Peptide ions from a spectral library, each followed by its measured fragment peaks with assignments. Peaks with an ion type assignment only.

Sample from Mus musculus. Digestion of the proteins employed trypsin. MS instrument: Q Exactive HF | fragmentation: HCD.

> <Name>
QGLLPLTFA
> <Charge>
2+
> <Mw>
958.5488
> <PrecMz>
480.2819
#Mass	Abund	assignment
120.081	100	imm. F
143.118	3	internal GL-CO
168.077	2	b2-H2O
171.114	2	internal GL
183.149	8	internal LP-CO
186.088	3	b2
197.130	2	internal LT-H2O
211.144	7	internal LP
215.139	1	internal LT
221.129	12	internal TF-CO
231.114	1	internal TF-H2O
237.123	19	y2
249.123	5	internal TF
271.177	3	a3
281.162	3	b3-H2O
282.145	3	b3-NH3
284.197	4	internal GLL
294.181	16	internal PLT-H2O
299.171	19	b3
312.191	7	internal PLT
324.229	1	internal LLP
338.174	1	y3
384.261	1	a4
394.245	8	b4-H2O
395.229	3	b4-NH3
412.255	9	b4
491.301	1	b5-H2O
492.286	1	b5-NH3
509.309	3	b5
530.299	2	y5-H2O
604.383	1	b6-H2O
705.436	2	b7-H2O
Estimated confidence: 99%

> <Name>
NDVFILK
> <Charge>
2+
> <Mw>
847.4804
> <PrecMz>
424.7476
#Mass	Abund	assignment
120.081	100	imm. F
129.102	73	y1-H2O
130.087	24	y1-NH3
147.113	42	y1
202.083	9	a2
230.078	18	b2
242.186	10	y2-H2O
260.197	54	y2
329.145	9	b3
360.228	8	internal VFI
362.172	9	internal DVF
373.280	17	y3
520.351	32	y4
619.415	9	y5
Estimated confidence: 98%

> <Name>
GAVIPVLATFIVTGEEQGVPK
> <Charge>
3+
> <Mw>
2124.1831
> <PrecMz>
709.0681
#Mass	Abund	assignment
120.081	28	imm. F
129.066	6	b2
129.102	19	y1-H2O
130.087	7	y1-NH3
147.113	15	y1
159.076	5	internal TG
169.134	21	internal PV-CO
183.113	30	internal VT-H2O
185.165	9	internal VI-CO
187.072	6	internal GE
197.129	30	internal PV
200.139	6	a3
201.123	4	internal VT
211.144	3	internal IP
213.160	3	internal VI
226.155	15	y2-H2O
228.134	100	b3
233.164	3	internal FI-CO
244.166	77	y2
249.123	4	internal TF
261.160	3	internal FI
310.213	20	internal VIP
313.223	12	a4
316.114	4	internal GEE
341.218	12	b4
381.250	13	internal AVIP
400.257	5	y4
433.244	3	internal LATF
482.298	7	internal PVLAT
528.318	6	y5
537.338	3	b6
629.368	12	internal PVLATF
657.357	5	y6
786.402	6	y7
843.417	16	y8
944.468	19	y9
1043.536	11	y10
1156.623	5	y11
1475.771	3	y14
Estimated confidence: 99%

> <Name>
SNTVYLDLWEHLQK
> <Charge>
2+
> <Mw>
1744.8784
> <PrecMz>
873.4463
#Mass	Abund	assignment
129.102	43	y1-H2O
130.087	17	y1-NH3
136.076	67	imm. Y
147.113	25	y1
159.092	19	imm. W
173.129	27	internal TV-CO
183.113	9	internal TV-H2O
201.123	25	internal TV
202.082	65	b2
216.098	9	internal NT
229.119	11	internal LD
242.150	27	internal LQ
251.151	12	internal HL
257.161	10	y2-H2O
258.145	11	y2-NH3
267.109	10	internal EH
275.135	10	a3
275.171	10	y2
285.119	100	b3-H2O
300.168	12	internal LW
303.130	70	b3
384.190	38	b4-H2O
388.254	10	y3
392.180	8	internal YLD
402.199	11	b4
525.315	34	y4
654.362	16	y5
840.439	19	y6
953.526	15	y7
1068.547	24	y8
1181.631	17	y9
1344.691	28	y10
Estimated confidence: 99%

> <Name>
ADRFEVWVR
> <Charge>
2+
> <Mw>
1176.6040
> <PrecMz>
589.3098
#Mass	Abund	assignment
120.081	23	imm. F
157.108	4	y1-H2O
158.092	17	y1-NH3
159.076	8	a2
159.092	43	imm. W
175.119	100	y1
187.071	10	b2
257.161	12	y2-NH3
274.187	7	y2
286.155	5	internal VW
326.144	10	b3-NH3
343.170	13	b3
443.242	4	y3-NH3
460.267	12	y3
487.764	12	y7-NH3 2+
496.277	62	y7 2+
559.336	21	y4
580.799	7	p-NH3 2+
619.283	15	b5
688.379	15	y5
718.354	22	b6
835.447	25	y6
876.440	7	a7
904.431	23	b7
975.510	14	a8
1003.500	8	b8
Estimated confidence: 99%